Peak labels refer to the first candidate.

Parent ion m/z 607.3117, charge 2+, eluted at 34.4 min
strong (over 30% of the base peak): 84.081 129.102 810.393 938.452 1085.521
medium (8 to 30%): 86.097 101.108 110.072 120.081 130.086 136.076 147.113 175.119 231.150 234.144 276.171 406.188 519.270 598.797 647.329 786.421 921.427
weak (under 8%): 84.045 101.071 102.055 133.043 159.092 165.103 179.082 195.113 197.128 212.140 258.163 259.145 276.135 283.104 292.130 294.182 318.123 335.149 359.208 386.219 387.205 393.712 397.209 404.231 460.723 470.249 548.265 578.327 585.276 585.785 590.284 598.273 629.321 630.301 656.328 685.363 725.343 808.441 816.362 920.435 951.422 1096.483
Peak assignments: [(175.12, "y1"), (335.15, "y2"), (406.19, "y3"), (519.27, "y4"), (647.33, "y5"), (810.39, "y6"), (938.45, "y7"), (1085.52, "y8"), (276.17, "b2"), (404.23, "b3"), (808.44, "b6"), (318.12, "y2-NH3"), (630.30, "y5-NH3"), (921.43, "y7-NH3"), (258.16, "b2-H2O"), (259.15, "b2-NH3"), (386.22, "b3-H2O"), (387.21, "b3-NH3"), (101.11, "a1"), (598.80, "precursor-NH3++"), (276.14, "internal-FQ"), (292.13, "internal-QY"), (84.05, "immonium Q-NH3"), (84.08, "immonium K-NH3"), (86.10, "immonium L/I"), (101.07, "immonium Q"), (120.08, "immonium F"), (133.04, "immonium C(cam)"), (136.08, "immonium Y")]
Assignment: KFQYQLAC(+57.02)R
Conf.: near certain
PTMs: carbamidomethylation on C8
Elemental formula: C54H84N16O14S
Protein match: Transmembrane protein 209 (TMEM209, Q96SK2)
Organism: Homo sapiens
Order taken from the database: none

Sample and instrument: Source species: Homo sapiens. Experimental condition: strain: U2OS; treatment: hydroxyurea; time: 2 h; extract: His10-SUMO-2 conjugate purification (denaturing). Cleaved with trypsin. Note that fragmentation was by HCD.